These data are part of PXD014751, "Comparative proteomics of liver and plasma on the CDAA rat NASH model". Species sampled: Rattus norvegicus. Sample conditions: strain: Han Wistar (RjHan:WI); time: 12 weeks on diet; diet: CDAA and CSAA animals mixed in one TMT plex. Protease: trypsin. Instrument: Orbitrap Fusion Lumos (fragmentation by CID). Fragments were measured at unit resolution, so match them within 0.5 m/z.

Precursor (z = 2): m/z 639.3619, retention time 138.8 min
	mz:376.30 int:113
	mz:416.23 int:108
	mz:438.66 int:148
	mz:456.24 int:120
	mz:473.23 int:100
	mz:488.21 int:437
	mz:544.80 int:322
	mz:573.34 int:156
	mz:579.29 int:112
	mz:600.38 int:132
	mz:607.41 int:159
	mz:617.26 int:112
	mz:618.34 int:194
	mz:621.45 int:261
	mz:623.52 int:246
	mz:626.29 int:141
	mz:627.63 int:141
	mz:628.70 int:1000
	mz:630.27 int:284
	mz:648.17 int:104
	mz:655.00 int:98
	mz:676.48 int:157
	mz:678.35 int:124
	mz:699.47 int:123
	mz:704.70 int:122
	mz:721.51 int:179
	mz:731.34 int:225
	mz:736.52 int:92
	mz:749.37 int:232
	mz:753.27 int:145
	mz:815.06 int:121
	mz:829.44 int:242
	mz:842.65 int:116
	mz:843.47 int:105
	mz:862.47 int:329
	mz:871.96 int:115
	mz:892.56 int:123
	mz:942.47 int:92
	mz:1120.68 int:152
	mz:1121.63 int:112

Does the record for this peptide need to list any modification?
Yes, record a TMT 6/10/11-plex tag on the N-terminus.

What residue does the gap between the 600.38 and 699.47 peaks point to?
The spacing of 99.09 matches valine (V), whose residue mass is 99.07.

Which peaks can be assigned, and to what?
  600.38 y6
  699.47 y7
  862.47 y8
  416.23 b1
  579.29 b2
  678.35 b3
  749.37 b4
  731.34 b4-H2O
  630.27 precursor-H2O++

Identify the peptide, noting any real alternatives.
(+229.16)-WYVAPGVTR, high, 95%

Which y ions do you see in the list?
y6, y7 and y8.

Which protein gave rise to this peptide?
Bile acid-CoA:amino acid N-acyltransferase (Baat, Q63276), residues 131 to 139.

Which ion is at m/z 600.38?
m/z: 600.38 | Ion: y6 | Description: the last 6 residues (APGVTR), charge 1+

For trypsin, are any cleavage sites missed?
No site was missed.